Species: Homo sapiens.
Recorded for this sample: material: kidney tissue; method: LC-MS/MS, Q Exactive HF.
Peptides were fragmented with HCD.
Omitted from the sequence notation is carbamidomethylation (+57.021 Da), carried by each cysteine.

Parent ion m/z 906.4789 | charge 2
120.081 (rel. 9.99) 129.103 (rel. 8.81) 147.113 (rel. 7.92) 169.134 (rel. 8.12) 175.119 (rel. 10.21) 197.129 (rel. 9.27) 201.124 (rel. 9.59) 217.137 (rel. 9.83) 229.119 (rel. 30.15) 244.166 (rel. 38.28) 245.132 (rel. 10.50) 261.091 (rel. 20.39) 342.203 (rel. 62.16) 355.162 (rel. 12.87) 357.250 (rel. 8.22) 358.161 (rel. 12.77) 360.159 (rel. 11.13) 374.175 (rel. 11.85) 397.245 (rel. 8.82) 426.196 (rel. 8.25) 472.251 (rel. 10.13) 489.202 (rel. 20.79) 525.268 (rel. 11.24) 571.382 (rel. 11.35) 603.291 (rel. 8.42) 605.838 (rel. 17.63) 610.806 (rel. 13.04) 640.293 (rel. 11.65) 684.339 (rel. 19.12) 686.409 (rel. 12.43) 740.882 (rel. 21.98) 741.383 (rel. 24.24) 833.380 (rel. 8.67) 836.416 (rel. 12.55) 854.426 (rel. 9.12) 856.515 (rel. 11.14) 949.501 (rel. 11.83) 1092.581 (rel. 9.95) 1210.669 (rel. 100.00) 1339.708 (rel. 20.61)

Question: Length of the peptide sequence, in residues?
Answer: The peptide has 16 residues.

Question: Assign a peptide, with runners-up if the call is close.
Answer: LDLMEPEQAVDLTLPK
Estimated probability: 99%
Other candidates: none

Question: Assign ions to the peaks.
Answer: 129.103 is y1-H2O; 147.113 is y1; 201.124 is a2; 217.137 is internal LM-CO; 229.119 is b2; 244.166 is y2; 245.132 is internal LM; 261.091 is internal ME; 342.203 is b3; 355.162 is internal PEQ; 357.250 is y3; 360.159 is internal DLM; 374.175 is internal LME; 426.196 is internal PEQA; 489.202 is internal DLME; 525.268 is internal PEQAV; 571.382 is y5; 605.838 is y11++; 640.293 is internal PEQAVD; 686.409 is y6; 856.515 is y8; 1210.669 is y11; 1339.708 is y12

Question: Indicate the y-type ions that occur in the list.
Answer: y1, y2, y3, y5, y6, y8, y11 and y12.